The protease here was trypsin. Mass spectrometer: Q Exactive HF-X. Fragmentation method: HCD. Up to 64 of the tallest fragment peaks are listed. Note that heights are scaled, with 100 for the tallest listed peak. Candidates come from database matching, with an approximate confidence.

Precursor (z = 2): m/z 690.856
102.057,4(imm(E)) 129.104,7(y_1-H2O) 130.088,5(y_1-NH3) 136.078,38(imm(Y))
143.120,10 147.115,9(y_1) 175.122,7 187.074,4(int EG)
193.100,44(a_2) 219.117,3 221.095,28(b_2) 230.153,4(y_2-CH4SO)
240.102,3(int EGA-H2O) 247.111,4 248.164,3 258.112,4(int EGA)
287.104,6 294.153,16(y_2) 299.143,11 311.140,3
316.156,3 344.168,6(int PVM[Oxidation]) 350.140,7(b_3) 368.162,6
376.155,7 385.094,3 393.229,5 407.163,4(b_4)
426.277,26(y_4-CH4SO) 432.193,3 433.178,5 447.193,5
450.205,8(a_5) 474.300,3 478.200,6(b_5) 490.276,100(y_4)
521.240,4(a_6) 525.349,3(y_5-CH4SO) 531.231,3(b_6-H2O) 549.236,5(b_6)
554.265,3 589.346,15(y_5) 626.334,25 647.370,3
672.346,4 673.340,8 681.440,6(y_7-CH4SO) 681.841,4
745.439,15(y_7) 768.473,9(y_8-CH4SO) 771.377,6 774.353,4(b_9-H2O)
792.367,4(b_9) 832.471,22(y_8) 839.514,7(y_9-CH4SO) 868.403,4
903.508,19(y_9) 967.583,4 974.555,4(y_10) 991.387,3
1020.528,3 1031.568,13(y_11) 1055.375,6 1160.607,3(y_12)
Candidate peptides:
1. GYEGAASGVVPVM[Oxidation]K - 0.99
Modified residues: oxidation on M13
Theoretical neutral mass: 1379.6755 Da
Matched intensity: 74%
Residues the ladder does not order: G1-Y2, G8-V9, P11-V12